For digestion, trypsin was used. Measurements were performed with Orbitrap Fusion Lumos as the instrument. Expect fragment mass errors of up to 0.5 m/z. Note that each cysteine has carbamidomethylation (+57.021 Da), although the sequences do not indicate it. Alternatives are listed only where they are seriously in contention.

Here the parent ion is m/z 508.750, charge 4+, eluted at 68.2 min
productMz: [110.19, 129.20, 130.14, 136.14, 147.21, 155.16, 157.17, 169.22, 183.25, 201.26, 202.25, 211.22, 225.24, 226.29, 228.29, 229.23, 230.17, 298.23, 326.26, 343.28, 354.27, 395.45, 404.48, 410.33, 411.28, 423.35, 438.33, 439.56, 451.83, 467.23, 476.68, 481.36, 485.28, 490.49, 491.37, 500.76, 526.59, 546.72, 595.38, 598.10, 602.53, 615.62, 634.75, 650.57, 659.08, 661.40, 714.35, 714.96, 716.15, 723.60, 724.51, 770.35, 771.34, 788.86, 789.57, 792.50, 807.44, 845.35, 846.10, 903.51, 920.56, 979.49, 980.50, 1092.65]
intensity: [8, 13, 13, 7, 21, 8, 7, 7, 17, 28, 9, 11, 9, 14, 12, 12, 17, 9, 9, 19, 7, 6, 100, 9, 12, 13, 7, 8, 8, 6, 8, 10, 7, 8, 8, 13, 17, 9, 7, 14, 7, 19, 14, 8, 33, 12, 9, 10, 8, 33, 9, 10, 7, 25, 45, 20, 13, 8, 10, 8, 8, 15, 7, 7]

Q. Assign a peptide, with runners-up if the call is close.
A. LNDLMESHIGDIRDFEK (99%)

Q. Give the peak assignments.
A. y1 147.21, y3 423.35, y6 807.44, y6^2 404.48, y8 979.49, y8^2 490.49, y10^2 615.62, y11^2 659.08, y12^2 723.60, y13^2 788.86, y15^3 602.53, b2 228.29, b3 343.28, y1-H2O 129.20, y1-NH3 130.14, y8-H2O^2 481.36, b2-NH3 211.22, b3-NH3 326.26, b4-H2O 438.33, immonium H 110.19, y8 isotope 980.50

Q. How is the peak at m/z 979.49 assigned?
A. Ion: y8. m/z: 979.49. Corresponds to the last 8 residues (GDIRDFEK), charge 1+.